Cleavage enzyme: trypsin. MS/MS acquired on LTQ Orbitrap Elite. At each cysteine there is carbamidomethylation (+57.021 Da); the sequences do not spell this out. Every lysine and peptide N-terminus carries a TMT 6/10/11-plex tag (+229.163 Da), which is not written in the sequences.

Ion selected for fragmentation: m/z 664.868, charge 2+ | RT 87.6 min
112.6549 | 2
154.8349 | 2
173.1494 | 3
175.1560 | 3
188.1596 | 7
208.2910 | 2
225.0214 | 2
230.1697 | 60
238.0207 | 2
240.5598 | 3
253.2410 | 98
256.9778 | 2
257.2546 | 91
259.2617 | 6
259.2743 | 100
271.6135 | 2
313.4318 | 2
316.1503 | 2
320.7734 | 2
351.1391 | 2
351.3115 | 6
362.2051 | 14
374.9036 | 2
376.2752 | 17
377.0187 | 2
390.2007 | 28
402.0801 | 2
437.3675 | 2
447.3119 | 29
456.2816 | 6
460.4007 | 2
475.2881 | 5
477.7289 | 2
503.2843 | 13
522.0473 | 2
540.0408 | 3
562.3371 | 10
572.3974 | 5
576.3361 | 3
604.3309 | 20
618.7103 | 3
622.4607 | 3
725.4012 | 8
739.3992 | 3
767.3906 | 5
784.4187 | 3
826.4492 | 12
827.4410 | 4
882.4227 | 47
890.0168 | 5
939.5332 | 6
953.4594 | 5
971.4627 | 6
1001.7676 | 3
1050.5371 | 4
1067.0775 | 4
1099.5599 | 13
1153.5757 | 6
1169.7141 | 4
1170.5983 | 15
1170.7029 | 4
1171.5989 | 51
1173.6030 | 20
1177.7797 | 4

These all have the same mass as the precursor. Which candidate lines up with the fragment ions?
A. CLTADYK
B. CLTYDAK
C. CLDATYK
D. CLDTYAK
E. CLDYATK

B = CLTYDAK. Counting the matched b and y ions gives 8 for A, 12 for B, 6 for C, 8 for D and 6 for E.

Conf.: confident
Annotated peaks: 230.1697 cleaved tag | 362.2051 a1 | 376.2752 y1 | 390.2007 b1 | 447.3119 y2 | 475.2881 a2 | 503.2843 b2 | 562.3371 y3 | 576.3361 a3 | 604.3309 b3 | 725.4012 y4 | 739.3992 a4 | 767.3906 b4 | 826.4492 y5 | 882.4227 b5 | 939.5332 y6 | 953.4594 b6